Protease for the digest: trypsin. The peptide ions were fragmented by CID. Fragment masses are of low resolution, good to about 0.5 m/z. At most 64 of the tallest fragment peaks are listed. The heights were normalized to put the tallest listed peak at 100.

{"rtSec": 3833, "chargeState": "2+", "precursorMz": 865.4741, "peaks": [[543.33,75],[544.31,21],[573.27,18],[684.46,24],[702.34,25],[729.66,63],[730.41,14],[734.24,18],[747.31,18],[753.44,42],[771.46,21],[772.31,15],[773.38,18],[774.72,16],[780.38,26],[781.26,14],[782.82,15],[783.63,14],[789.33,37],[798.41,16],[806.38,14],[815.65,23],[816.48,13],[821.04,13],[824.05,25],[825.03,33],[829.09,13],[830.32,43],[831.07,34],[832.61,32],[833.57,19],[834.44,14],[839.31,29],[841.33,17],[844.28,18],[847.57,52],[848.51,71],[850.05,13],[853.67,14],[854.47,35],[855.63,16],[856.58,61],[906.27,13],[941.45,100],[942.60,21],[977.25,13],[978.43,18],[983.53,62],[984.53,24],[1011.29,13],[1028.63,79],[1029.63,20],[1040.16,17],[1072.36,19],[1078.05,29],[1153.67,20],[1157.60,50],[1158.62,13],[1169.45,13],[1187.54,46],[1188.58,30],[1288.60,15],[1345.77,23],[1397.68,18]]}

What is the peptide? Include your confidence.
{"AVTLGMESPAAETLIVK": 0.99}

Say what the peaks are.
[(773.38, "y7"), (941.45, "y9"), (1028.63, "y10"), (1157.60, "y11"), (1288.60, "y12"), (1345.77, "y13"), (780.38, "y15++"), (830.32, "y16++"), (789.33, "b8"), (573.27, "b6 or y5"), (684.46, "b7-H2O or y6-H2O"), (702.34, "b7 or y6"), (771.46, "b8-H2O or y15-H2O++"), (856.58, "parent-H2O++"), (942.60, "y9 iso1"), (1029.63, "y10 iso1"), (1158.62, "y11 iso1")]

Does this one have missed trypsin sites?
No missed cleavages.

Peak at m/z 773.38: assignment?
At m/z 773.38 the ion is y7, which denotes the last 7 residues (AETLIVK), charge 1+.

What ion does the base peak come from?
The ion observed at m/z 941.45 is y9. It represents the last 9 residues (PAAETLIVK), charge 1+.

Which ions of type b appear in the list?
b8.